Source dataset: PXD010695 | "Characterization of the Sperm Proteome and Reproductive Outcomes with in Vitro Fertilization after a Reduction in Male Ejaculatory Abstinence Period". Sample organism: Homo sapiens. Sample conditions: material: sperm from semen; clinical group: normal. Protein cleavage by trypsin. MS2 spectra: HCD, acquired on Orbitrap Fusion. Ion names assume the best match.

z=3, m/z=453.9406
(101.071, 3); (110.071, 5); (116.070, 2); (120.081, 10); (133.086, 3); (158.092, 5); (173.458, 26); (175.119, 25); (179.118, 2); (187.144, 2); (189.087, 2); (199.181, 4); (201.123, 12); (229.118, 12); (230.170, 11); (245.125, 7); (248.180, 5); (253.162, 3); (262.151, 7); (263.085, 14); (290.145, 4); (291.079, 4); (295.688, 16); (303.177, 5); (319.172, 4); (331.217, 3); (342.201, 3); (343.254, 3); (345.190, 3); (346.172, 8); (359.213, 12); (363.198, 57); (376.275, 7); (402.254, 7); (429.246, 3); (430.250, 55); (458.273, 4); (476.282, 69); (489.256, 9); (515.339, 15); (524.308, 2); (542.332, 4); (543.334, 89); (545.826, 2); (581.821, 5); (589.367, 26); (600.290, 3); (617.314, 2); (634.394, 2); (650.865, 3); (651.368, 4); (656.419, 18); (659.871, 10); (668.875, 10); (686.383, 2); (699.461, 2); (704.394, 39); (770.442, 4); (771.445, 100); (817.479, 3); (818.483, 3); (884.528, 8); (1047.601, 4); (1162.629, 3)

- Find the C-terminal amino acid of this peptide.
  That is arginine (R).

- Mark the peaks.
  175.119  y1
262.151  y2
363.198  y3
476.282  y4
589.367  y5
704.394  y6
817.479  y7
359.213  b1
430.250  b2
543.334  b3
656.419  b4
771.445  b5
884.528  b6
158.092  y1-NH3
245.125  y2-NH3
345.190  y3-H2O
346.172  y3-NH3
458.273  y4-H2O
686.383  y6-H2O
331.217  a1
402.254  a2
515.339  a3
189.087  internal TS
201.123  internal LD-CO
229.118  internal LD
342.201  internal ILD
230.170  intact tag

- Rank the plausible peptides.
  [TMT6plex]-EAILDIITSR, 0.99

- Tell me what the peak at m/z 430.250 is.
  It is b2 at m/z 430.250: the first 2 residues (EA), charge 1+.

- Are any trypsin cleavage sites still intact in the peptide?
  None.

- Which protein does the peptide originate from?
  Annexin A6 (ANXA6, P08133), residues 41 to 50.

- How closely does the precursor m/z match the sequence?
  +2.0 ppm, based on a calculated m/z of 453.9397.